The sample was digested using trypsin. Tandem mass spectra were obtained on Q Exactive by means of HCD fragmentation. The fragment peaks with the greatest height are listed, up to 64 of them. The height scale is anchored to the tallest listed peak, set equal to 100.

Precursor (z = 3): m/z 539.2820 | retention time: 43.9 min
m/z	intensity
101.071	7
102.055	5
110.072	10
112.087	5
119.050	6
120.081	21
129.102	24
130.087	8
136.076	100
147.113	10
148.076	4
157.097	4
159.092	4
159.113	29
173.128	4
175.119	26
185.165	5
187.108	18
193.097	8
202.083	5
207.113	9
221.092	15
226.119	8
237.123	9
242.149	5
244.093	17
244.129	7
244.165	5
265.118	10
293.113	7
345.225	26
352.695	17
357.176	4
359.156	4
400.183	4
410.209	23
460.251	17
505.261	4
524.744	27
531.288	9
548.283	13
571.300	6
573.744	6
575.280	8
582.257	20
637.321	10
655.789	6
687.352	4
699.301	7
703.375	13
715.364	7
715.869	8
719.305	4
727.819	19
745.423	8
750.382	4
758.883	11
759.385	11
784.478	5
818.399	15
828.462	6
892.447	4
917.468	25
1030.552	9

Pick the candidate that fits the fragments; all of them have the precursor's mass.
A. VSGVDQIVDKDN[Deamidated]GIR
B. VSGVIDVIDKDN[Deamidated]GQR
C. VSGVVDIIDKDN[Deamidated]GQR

A, which is VSGVDQIVDKDN[Deamidated]GIR. Matches among the b and y ions: 13 for A, 7 for B and 7 for C.

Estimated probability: 99%
Explained peaks: 101.071 is Q immonium; 112.087 is R-NH3 immonium; 159.113 is a2; 175.119 is y1; 187.108 is b2; 226.119 is b3-H2O; 244.129 is b3; 345.225 is y3; 357.176 is DQI internal; 359.156 is DKD internal; 400.183 is GVDQ internal; 460.251 is y4; 571.300 is y10-NH3++; 575.280 is y5; 637.321 is y11++; 703.375 is y6; 715.364 is y13++; 715.869 is y13++ iso1; 758.883 is y14++; 759.385 is y14++ iso1; 818.399 is y7; 917.468 is y8; 1030.552 is y9